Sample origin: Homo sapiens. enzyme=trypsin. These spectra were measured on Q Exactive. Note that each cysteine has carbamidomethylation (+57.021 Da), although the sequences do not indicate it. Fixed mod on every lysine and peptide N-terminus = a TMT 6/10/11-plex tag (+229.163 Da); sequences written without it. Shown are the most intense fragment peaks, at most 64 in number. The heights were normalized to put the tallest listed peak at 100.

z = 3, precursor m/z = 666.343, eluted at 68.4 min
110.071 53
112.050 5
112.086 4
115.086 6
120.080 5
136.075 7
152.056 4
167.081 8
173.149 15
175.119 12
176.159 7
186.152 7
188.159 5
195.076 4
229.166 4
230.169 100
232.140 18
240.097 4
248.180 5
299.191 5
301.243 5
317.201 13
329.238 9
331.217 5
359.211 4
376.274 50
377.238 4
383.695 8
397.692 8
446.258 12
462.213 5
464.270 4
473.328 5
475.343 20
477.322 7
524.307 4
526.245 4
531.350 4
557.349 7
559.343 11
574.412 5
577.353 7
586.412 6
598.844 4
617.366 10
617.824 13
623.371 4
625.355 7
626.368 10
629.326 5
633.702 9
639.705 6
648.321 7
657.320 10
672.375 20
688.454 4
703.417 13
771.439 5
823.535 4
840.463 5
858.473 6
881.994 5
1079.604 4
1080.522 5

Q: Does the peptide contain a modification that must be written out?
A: Yes. To be listed: phosphorylation on S1.

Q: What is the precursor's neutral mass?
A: (m/z − 1.00728) × 3 = 1996.007 Da.

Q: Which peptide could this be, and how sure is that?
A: S(ph)FLHEQEENVVK (confidence 99%)

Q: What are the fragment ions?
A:
- 230.17: whole tag
- 110.07: imm H
- 376.27: y_1
- 475.34: y_2
- 446.26: b_2-H3PO4
- 559.34: b_3-H3PO4
- 657.32: b_3
- 397.69: b_4²⁺
- 629.33: a_3
- 574.41: y_3
- 120.08: imm F
- 462.21: b_5²⁺
- 688.45: y_4
- 526.25: b_6²⁺

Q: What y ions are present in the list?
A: y1, y2, y3 and y4.

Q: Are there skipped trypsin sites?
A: Missed sites: 0.

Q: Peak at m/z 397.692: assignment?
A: m/z 397.692 is labelled b_4²⁺, which refers to the first 4 residues (SFLH), charge 2+.